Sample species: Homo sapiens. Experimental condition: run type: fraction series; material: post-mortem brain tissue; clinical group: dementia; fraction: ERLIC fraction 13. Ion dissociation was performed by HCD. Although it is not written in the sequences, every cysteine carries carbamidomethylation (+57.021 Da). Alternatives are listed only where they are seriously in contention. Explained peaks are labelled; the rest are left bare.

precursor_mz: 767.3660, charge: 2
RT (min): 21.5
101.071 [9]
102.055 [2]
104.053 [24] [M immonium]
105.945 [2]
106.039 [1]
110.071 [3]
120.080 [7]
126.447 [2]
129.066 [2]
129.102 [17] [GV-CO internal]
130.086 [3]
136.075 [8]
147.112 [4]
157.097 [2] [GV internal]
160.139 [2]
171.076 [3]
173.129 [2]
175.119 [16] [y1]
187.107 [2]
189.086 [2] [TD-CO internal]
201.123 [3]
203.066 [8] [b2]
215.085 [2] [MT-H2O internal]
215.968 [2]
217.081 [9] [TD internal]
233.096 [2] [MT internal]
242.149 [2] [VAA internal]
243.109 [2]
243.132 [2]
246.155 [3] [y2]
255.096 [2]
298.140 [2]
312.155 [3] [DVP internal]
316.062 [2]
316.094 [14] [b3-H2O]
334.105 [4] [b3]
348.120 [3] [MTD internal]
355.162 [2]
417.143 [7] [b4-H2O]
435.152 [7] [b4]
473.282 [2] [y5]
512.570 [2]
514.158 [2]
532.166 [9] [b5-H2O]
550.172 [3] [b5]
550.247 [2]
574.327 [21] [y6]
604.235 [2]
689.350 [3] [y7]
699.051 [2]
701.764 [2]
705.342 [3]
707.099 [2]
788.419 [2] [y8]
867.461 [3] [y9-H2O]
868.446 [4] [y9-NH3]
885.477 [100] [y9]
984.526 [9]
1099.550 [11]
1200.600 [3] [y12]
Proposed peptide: DSMTDVPVDTGVAAR, probability 99%
Modified residues: none
Chemical formula: C62H104N18O25S
Monoisotopic mass: 1532.7141 Da
Error: +2.2 ppm
Bond coverage: 11 of 14
Protein: Tumor protein D54 (TPD52L2, O43399)
Residues: 20-34
Observed mass: 1532.717 Da
Residues whose order the peaks leave open: D1-S2, G11-A13